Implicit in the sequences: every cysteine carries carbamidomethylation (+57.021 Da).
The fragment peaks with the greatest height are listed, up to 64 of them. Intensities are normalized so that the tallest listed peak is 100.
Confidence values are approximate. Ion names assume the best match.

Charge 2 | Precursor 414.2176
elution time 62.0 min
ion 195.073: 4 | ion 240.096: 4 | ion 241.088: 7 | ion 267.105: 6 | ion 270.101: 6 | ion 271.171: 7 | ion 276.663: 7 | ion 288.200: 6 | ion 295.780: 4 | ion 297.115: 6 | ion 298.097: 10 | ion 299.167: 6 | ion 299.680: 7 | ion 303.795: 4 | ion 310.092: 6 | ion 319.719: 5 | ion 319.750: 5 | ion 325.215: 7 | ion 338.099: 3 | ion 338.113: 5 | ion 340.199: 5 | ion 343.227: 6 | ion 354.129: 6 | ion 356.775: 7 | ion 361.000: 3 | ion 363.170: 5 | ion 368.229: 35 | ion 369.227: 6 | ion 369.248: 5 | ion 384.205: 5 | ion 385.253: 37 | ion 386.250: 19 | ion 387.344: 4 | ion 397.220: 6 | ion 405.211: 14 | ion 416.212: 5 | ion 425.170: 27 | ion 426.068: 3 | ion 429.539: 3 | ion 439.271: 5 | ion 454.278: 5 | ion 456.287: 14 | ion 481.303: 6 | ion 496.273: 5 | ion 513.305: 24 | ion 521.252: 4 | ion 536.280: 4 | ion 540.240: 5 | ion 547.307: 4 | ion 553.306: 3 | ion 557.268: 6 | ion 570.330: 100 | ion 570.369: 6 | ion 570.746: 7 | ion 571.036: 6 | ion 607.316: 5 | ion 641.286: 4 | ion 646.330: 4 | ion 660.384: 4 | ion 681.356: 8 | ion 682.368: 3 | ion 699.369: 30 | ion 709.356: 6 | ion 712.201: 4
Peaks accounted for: 240.10 = b2-H2O, 271.17 = y2-NH3, 288.20 = y2, 297.12 = b3-H2O, 298.10 = b3-NH3, 368.23 = y3-NH3, 385.25 = y3, 405.21 = prec-H2O^2, 425.17 = b5-H2O, 456.29 = y4, 513.31 = y5, 540.24 = b6, 553.31 = y6-NH3, 570.33 = y6, 681.36 = y7-H2O, 699.37 = y7
Best match: QEGGAPIR, probability 0.99
Chemical formula: C34H58N12O12
Mass error: -10.9 ppm
Explained intensity: 56%
Bond coverage: 6 of 7
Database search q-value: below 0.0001
Precursor neutral mass: 826.421 Da
Specificity: one end was not made by the enzyme
Order taken from the database: I7-R8

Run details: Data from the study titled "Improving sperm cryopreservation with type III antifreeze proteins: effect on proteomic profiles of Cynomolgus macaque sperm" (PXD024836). Protease for the digest: trypsin. Instrument: timsTOF Pro.